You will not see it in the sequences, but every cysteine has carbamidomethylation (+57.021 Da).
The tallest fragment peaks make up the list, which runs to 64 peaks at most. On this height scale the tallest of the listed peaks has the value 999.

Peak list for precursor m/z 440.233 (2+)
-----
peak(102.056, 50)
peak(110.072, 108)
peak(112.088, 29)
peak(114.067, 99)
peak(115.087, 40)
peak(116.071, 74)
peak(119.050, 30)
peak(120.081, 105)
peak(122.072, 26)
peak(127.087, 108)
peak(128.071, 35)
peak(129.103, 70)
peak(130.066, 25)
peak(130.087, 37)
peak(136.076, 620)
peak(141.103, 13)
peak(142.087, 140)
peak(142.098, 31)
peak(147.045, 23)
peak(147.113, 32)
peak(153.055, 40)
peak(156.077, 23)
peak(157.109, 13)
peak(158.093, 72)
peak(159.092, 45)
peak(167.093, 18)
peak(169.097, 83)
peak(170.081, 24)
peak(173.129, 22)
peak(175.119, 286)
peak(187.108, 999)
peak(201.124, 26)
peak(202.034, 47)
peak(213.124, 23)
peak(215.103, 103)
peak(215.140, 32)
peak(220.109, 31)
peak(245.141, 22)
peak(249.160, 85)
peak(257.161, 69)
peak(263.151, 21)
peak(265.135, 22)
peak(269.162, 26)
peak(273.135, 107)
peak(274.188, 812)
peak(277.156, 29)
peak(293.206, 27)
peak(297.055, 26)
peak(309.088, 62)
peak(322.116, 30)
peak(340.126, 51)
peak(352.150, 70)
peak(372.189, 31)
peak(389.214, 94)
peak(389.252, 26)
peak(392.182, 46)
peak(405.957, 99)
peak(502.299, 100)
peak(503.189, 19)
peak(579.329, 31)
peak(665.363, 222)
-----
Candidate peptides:
  DVYLDVR (firm, 98%)
Modifications: none
Formula: C39H62N10O13
Monoisotopic mass: 878.4498 Da
Explained intensity: 63%
Bonds covered: 5 of 6
Taxon: Rattus norvegicus
Cleavage: one end was not made by the enzyme
Order not shown by the fragments: D1-V2
Fragment annotation:
112.088 imm R-NH3
136.076 imm Y
157.109 y1-H2O
158.093 y1-NH3
175.119 y1
187.108 a2
215.103 b2
249.160 internal-YL-CO
257.161 y2-NH3
274.188 y2
277.156 internal-YL
372.189 y3-NH3
389.214 y3
392.182 internal-YLD
502.299 y4
665.363 y5

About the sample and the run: Sample from Rattus norvegicus. Recorded for this sample: method: nanoLC-MS/MS, data-dependent acquisition, label-free. Protease used: trypsin.